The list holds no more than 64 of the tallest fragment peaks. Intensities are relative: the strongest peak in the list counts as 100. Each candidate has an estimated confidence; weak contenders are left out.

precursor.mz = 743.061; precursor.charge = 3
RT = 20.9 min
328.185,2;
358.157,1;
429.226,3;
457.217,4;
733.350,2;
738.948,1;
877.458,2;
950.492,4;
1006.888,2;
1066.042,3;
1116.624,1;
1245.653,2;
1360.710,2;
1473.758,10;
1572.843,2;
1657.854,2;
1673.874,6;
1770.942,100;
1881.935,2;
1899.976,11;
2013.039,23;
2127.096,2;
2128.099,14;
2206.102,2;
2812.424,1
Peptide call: VDLEPTVIDEIRNGPYRQL, 0.99
Modifications: none
Monoisotopic mass: 2226.1644 Da
Protein match: Tubulin alpha-4A chain (Tuba4a, P68368)
Location: 68-86
Protein's organism: Mus musculus
Precursor neutral mass: 2226.161 Da
Order taken from the database: I11-L19
Explained peaks:
328.19  b3
358.16  int(DLE)
877.46  y15-NH3²⁺
950.49  y16²⁺
1116.62  y9
1245.65  y10
1360.71  y11
1473.76  y12
1572.84  y13
1673.87  y14
1770.94  y15
1881.94  y16-H2O
1899.98  y16
2013.04  y17
2128.10  y18

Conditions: This one is from Mus musculus. There was no protease digestion in this experiment. Acquired on timsTOF Pro.